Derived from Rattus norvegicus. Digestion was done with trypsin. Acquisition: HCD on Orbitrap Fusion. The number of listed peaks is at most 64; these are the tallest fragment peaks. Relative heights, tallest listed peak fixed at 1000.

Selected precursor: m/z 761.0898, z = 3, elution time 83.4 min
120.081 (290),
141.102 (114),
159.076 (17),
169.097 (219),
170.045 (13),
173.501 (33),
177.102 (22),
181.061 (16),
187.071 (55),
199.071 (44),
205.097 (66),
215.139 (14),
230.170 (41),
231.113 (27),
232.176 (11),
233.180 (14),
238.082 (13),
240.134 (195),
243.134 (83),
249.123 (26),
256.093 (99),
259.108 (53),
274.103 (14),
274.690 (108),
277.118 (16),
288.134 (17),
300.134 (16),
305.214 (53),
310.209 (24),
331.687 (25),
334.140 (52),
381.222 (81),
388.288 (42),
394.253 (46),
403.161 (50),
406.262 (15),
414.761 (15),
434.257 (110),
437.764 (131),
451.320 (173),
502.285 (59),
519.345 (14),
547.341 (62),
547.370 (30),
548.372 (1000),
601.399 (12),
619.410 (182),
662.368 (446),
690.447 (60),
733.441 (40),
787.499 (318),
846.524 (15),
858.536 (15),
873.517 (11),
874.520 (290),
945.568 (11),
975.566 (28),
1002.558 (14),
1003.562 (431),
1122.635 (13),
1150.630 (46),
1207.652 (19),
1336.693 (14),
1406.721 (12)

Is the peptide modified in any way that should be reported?
Yes, it bears a TMTpro tag on the N-terminus and a TMTpro tag on K16.

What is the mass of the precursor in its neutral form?
Using (m/z − 1.00728) × 3, the mass is 2280.248 Da.

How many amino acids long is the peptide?
16 residues in total.

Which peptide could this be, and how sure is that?
(tmtpro)-EIDVLEFGESAPAAPK(tmtpro) [99%]

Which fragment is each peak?
* 120.081 = Imm-F
* 141.102 = int. AP-CO
* 159.076 = int. SA
* 169.097 = int. AP
* 177.102 = int. FG-CO
* 187.071 = int. GE
* 205.097 = int. FG
* 215.139 = int. LE-CO
* 240.134 = int. APA
* 243.134 = int. LE
* 249.123 = int. EF-CO
* 256.093 = int. GES-H2O
* 259.108 = int. EF-H2O
* 274.103 = int. GES
* 274.690 = y(2)^2
* 277.118 = int. EF
* 305.214 = tag ion
* 310.209 = y(3)^2
* 334.140 = int. EFG
* 394.253 = y(5)^2
* 406.262 = a(1)
* 434.257 = b(1)
* 451.320 = y(1)
* 519.345 = a(2)
* 547.341 = b(2)
* 548.372 = y(2)
* 601.399 = y(3)-H2O
* 619.410 = y(3)
* 662.368 = b(3)
* 690.447 = y(4)
* 787.499 = y(5)
* 846.524 = a(5)
* 858.536 = y(6)
* 874.520 = b(5)
* 945.568 = y(7)
* 975.566 = a(6)
* 1003.562 = b(6)
* 1122.635 = a(7)
* 1150.630 = b(7)
* 1207.652 = b(8)
* 1336.693 = b(9)